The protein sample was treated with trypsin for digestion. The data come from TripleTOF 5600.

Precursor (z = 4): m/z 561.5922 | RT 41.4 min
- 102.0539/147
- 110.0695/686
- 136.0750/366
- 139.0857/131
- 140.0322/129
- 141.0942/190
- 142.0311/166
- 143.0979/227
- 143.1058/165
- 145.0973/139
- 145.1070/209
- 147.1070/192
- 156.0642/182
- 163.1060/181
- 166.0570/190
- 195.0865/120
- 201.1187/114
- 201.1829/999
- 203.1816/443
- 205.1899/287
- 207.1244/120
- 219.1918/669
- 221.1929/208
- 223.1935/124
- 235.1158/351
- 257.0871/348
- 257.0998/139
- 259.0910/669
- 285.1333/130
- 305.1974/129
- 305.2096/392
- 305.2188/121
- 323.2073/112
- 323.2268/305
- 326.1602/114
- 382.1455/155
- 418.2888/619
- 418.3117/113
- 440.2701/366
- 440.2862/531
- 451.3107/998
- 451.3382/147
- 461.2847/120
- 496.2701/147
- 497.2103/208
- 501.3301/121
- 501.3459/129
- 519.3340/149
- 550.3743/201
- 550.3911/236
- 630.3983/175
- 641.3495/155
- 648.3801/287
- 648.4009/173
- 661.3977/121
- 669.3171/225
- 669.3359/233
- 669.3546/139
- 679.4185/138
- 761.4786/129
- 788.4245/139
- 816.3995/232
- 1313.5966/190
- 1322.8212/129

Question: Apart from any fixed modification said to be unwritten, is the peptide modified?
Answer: Yes. Present: an iTRAQ 8-plex tag on the N-terminus, an iTRAQ 8-plex tag on K5 and an iTRAQ 8-plex tag on K11.

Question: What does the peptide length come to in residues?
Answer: Residues: 11.

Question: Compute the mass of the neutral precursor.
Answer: 2242.340 Da, obtained as 4 × (m/z − 1.00728).

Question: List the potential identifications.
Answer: [+304.2054]-ITELK[+304.2054]EEIEVK[+304.2054]
Probability correct: 99%
Runners-up: none close

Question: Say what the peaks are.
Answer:
| m/z | ion |
|---|---|
| 451.3107 | y1 |
| 550.3911 | y2 |
| 679.4185 | y3 |
| 461.2847 | y5++ |
| 418.2888 | b1 |
| 648.3801 | b3 |
| 761.4786 | b4 |
| 1322.8212 | b6 |
| 501.3301 | b2-H2O |
| 102.0539 | E immonium |
| 305.2096 | intact tag |

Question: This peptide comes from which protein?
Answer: Prefoldin subunit 4 (PFDN4, A0ABI7WDZ5), residues 59 to 69.

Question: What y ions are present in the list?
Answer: y1, y2, y3 and y5.